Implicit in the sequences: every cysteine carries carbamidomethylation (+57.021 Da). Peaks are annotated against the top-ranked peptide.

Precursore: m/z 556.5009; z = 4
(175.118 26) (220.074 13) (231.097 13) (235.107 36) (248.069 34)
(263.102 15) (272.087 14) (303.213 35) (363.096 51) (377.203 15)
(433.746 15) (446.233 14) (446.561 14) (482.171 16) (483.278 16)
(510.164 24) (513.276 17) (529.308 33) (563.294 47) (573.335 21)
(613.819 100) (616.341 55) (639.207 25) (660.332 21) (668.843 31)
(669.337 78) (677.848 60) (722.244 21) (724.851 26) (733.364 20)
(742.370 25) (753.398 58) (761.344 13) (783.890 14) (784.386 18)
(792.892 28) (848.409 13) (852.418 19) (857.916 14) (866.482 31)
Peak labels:
613.819 → y10²⁺
669.337 → y11-NH3²⁺
677.848 → y11²⁺
753.398 → y6
616.341 → y5
363.096 → b3
563.294 → y9²⁺
235.107 → DF-CO internal
303.213 → y2
248.069 → b2
529.308 → y4
668.843 → y11-H2O²⁺
866.482 → y7
792.892 → y13²⁺
175.118 → y1
639.207 → b5
742.370 → y12²⁺
510.164 → b4
722.244 → b6-H2O
733.364 → y12-H2O²⁺
784.386 → y13-NH3²⁺
483.278 → y8²⁺
482.171 → a4
377.203 → y6²⁺
263.102 → DF internal
433.746 → y7²⁺
783.890 → y13-H2O²⁺
231.097 → ET internal
848.409 → y14-H2O²⁺
220.074 → a2
Rank 1: SCDFETEQTCVLHSPEKR
Probability: 99%
Next best: none in contention
Elemental formula: C91H143N27O34S2
Monoisotopic mass: 2221.9732 Da
Precursor mass error: +0.6 ppm
Bonds covered: 15 of 17
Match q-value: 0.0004
Precursor neutral mass: 2221.974 Da

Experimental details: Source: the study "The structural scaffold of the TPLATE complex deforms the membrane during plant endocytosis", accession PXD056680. Source organism: Arabidopsis thaliana. Protease used: trypsin.